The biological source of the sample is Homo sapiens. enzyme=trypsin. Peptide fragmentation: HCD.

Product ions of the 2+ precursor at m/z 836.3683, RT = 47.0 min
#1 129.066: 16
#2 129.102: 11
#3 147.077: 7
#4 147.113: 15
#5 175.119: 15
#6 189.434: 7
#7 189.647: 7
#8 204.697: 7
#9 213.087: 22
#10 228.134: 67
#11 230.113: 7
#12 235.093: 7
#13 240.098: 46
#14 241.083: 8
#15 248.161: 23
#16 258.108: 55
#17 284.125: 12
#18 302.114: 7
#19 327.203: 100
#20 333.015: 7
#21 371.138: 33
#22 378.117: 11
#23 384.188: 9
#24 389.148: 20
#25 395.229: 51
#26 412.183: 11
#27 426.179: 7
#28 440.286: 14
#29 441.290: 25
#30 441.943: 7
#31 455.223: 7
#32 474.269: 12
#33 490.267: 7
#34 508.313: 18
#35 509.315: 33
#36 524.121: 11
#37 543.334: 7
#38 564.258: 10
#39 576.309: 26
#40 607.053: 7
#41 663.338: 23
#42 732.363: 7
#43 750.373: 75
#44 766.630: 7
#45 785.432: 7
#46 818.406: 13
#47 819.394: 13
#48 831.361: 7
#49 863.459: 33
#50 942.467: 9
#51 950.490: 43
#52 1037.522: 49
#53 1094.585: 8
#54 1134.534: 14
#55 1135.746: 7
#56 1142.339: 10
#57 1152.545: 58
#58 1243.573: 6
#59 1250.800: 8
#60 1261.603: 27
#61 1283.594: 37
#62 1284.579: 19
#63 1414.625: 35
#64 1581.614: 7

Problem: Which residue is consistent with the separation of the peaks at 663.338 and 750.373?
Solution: Observed difference: 87.035. Matching residue: serine (S). Residue mass: 87.032.

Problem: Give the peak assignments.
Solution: y1+ at 175.119; y6+ at 576.309; y7+ at 663.338; y8+ at 750.373; y9+ at 863.459; y10+ at 950.490; y11+ at 1037.522; y12+ at 1152.545; y13+ at 1283.594; y14+ at 1414.625; b2+ at 258.108; b3+ at 389.148; y8-H2O+ at 732.363; y12-H2O+ at 1134.534; b2-H2O+ at 240.098; b2-NH3+ at 241.083; b3-H2O+ at 371.138; a2+ at 230.113; internal MMN[Deamidated] at 378.117

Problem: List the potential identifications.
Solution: EQMMN[Deamidated]SSISSGSGSLR
Match probability: 0.99
Competing matches: -

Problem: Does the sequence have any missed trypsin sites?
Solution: No missed sites.

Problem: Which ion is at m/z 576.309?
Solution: The annotation at m/z 576.309 is y6+, which stands for the last 6 residues (GSGSLR), charge 1+.